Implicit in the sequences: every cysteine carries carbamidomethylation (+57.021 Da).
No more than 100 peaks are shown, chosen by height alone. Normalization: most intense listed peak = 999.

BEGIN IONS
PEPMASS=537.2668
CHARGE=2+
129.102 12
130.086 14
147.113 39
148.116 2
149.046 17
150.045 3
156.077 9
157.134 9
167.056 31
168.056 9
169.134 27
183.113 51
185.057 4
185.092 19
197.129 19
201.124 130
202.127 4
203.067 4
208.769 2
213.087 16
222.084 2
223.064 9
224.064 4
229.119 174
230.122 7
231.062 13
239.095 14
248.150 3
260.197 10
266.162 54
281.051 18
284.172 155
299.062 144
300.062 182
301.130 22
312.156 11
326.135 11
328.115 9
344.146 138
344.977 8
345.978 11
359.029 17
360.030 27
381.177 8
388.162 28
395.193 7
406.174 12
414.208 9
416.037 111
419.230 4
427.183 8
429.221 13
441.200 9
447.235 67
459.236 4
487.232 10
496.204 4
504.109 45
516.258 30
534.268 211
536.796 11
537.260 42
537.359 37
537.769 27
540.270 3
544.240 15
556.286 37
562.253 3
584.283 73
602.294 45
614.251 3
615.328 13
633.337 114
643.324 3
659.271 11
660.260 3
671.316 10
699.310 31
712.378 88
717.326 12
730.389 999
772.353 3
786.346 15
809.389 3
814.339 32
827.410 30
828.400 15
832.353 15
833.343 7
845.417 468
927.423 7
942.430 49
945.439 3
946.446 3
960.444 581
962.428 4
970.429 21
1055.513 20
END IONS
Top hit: IDDPVSYHK [99%]
Mods: none
Elemental formula: C48H72N12O16
Mass error: +0.1 ppm
Backbone bonds with an ion: 8 of 8
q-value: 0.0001
Assignments: 730.39: y6, 960.44: y8, 845.42: y7, 534.27: y4, 229.12: b2, 284.17: y2, 344.15: b3, 201.12: a2, 633.34: y5, 712.38: y6-H2O, 584.28: int PVSYH, 447.24: y3, 266.16: y2-H2O, 942.43: y8-H2O, 147.11: y1, 827.41: y7-H2O, 516.26: y4-H2O, 388.16: int SYH, 169.13: int PV-CO, 301.13: int YH, 197.13: int PV, 185.09: int DP-CO, 213.09: int DP, 130.09: y1-NH3, 615.33: y5-H2O, 231.06: int DD, 129.10: y1-H2O, 312.16: int DPV, 326.14: b3-H2O, 487.23: int VSYH, 414.21: y7-H2O^2, 441.20: b4, 328.12: int DDP, 427.18: int DDPV, 230.12: b2 13C, 927.42: b8, 203.07: int DD-CO, 202.13: a2 13C, 540.27: b5, 772.35: b7-H2O, 148.12: y1 13C

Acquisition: Species listed for the study: Spodoptera frugiperda and Trichoplusia ni. The sample: strain: High Five; material: cells; extract: tryptic peptides, high pH reversed-phase prefractionated; method: MaxQuant Andromeda peak list, HCD FTMS. Digestion was done with trypsin. The peak lists were processed by MaxQuant, which moves fragments of known charge to their 1+ m/z.